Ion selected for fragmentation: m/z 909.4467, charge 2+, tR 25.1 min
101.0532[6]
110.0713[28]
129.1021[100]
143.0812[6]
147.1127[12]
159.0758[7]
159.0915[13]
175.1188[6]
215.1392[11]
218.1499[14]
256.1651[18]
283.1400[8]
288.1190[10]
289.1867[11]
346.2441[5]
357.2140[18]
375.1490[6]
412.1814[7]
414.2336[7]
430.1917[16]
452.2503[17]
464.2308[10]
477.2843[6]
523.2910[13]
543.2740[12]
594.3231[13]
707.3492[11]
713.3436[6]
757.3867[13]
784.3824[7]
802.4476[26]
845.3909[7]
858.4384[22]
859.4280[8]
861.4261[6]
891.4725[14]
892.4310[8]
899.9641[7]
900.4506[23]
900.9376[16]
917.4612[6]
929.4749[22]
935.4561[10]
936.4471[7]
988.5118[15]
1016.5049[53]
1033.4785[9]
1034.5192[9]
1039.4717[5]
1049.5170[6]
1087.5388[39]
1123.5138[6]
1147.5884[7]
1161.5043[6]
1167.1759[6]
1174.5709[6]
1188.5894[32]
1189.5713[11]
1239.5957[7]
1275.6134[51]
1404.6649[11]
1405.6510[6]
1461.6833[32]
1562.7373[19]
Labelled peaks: 129.1021 y1-H2O | 143.0812 b2 | 147.1127 y1 | 159.0758 internal-TG | 215.1392 internal-IT | 218.1499 y2 | 256.1651 b3 | 288.1190 internal-TGE | 289.1867 y3 | 357.2140 b4 | 375.1490 internal-TGES | 414.2336 b5 | 452.2503 y4 | 523.2910 y5 | 543.2740 b6 | 594.3231 y6 | 713.3436 b8-H2O | 757.3867 y7 | 784.3824 b9-H2O | 858.4384 y8 | 900.4506 p-H2O^2 | 900.9376 p-NH3^2 | 929.4749 y9 | 1016.5049 y10 | 1087.5388 y11 | 1188.5894 y12 | 1275.6134 y13 | 1404.6649 y14 | 1461.6833 y15 | 1562.7373 y16
Best match: AAITGESTASATYAAYAAK
Confidence in the match: near certain, 99%
Alternatives: nothing close
Modified residues: none
Chemical formula: C79H124N20O29
Mass error: -3.0 ppm
Cleavages seen: 17 of 18
Protein: Rubrerythrin (Amuc_0865, B2UQG3)
Residues: 10-28
Measured neutral mass: 1816.879 Da
Order not fixed by the main ion series: none

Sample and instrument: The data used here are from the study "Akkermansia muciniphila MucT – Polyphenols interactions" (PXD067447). Taxon: Akkermansia muciniphila ATCC BAA-835. Experimental condition: strain: MucT (ATCC BAA-835); material: cells; medium: basal medium; treatment: vehicle control; time: 21 h. The digesting enzyme was trypsin. For these measurements the instrument was Orbitrap Exploris 480 and fragmentation was done by HCD.